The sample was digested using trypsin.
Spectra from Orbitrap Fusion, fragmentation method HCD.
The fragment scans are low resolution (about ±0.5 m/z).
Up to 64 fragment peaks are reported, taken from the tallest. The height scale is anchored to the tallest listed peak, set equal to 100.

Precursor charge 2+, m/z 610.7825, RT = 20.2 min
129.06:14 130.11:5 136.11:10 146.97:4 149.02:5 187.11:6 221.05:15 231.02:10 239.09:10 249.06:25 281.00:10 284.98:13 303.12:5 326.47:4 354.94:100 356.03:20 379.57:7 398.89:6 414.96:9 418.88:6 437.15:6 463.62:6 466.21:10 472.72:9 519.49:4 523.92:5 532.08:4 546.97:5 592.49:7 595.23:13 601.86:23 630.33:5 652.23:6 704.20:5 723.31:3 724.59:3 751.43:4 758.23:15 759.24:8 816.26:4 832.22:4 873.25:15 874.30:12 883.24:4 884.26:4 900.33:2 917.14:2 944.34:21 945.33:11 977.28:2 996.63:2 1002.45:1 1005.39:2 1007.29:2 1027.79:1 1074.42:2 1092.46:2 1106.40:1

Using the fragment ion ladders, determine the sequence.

The precursor is at m/z 610.7825, its charge is 2+, and its neutral mass is 1219.550 Da.

The y ions, taken from the C-terminus, build up from water plus a proton (19.018):
y1 146.97: +127.95 = K/Q
y2 303.12: +156.15 = R
y3 466.21: +163.09 = Y
y4 595.23: +129.02 = E
y5 758.23: +163.00 = Y
y6 873.25: +115.02 = D
y7 944.34: +71.09 = A
Final y -> MH+: 276.22 = a gap that could be E + F, or E + M(+15.99), or L/I + Y

So far the sequence reads <gap 276.22>ADYEYR(K/Q), with masses in place of the unread parts.

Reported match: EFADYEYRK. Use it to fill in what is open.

Gap 276.22 -> EF (276.111)
Its calculated mass is 1219.551 Da, and the precursor gives 1219.550.

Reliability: 0.99
Fragment annotation: 146.97 [y1], 303.12 [y2], 466.21 [y3], 595.23 [y4], 758.23 [y5], 379.57 [y5^2], 873.25 [y6], 437.15 [y6^2], 944.34 [y7], 472.72 [y7^2], 129.06 [y1-H2O], 463.62 [y7-H2O^2], 900.33 [b7-H2O], 249.06 [a2], 601.86 [prec-H2O^2], 136.11 [imm. Y], 759.24 [y5 M+1], 945.33 [y7 M+1]